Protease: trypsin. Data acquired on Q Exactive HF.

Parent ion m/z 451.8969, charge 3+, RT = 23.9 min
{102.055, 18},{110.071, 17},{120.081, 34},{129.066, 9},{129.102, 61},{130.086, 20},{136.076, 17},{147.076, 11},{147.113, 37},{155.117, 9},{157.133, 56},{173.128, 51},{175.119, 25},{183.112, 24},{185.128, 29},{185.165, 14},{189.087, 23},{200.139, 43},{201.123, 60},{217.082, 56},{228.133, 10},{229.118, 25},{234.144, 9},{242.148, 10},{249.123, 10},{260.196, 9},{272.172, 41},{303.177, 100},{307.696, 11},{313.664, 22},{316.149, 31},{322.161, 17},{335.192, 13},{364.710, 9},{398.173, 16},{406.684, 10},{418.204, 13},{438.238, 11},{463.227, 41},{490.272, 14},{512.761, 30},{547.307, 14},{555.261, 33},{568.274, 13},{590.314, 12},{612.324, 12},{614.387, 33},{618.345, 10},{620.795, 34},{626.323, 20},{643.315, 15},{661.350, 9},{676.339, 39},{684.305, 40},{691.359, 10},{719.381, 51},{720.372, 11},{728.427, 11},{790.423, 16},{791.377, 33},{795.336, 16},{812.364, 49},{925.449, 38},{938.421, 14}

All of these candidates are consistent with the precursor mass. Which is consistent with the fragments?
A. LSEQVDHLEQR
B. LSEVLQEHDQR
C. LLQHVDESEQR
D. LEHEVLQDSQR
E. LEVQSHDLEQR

Choose B, LSEVLQEHDQR.

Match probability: 0.99
Peak identities:
  102.055 imm(E)
  110.071 imm(H)
  173.128 a2
  175.119 y1
  183.112 b2-H2O
  201.123 b2
  303.177 y2
  316.149 int SEV
  398.173 y6-NH3^2
  406.684 y6^2
  418.204 y3
  463.227 y7^2
  512.761 y8^2
  555.261 y4
  568.274 y9-H2O^2
  620.795 y10^2
  684.305 y5
  795.336 y6-NH3
  812.364 y6
  925.449 y7